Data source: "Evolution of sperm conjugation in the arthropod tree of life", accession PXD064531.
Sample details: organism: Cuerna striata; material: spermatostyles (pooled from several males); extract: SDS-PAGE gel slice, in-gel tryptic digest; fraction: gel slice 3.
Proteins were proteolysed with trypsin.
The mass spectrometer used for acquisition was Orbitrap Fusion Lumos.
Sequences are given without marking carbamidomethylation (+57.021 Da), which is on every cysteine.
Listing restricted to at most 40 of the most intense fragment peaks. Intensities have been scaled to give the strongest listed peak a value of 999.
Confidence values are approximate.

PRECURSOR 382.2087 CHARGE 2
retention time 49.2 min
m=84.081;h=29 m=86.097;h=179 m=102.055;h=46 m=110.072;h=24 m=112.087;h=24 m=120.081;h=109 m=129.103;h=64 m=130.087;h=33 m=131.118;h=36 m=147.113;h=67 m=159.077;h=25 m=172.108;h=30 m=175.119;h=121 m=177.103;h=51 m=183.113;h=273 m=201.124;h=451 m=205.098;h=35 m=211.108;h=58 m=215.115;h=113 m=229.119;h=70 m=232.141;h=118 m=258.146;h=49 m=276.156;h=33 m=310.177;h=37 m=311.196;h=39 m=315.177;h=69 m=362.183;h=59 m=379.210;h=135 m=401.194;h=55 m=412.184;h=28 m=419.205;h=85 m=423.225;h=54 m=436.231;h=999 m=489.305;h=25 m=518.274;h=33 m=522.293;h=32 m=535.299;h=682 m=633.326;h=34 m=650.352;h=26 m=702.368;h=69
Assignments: 175.119 [y1+]; 232.141 [y2+]; 379.210 [y3+]; 436.231 [y4+]; 535.299 [y5+]; 229.119 [b2+]; 215.115 [y2-NH3+]; 362.183 [y3-NH3+]; 419.205 [y4-NH3+]; 518.274 [y5-NH3+]; 211.108 [b2-H2O+]; 310.177 [b3-H2O+]; 102.055 [a1+]; 201.124 [a2+]; 177.103 [internal-GF-CO]; 205.098 [internal-GF]; 112.087 [imm R-NH3]; 120.081 [imm F]
Matches:
1. EVVGFGR (prob. 0.99)
Modifications: none
Formula: C34H54N10O10
Monoisotopic mass: 762.4024 Da
Error: +0.5 ppm
Bonds covered: 5 of 6
Protein: Cytochrome c oxidase subunit 4 (g.12191, A0A1B6GJI5)
Residues: 36-42
Measured neutral mass: 762.403 Da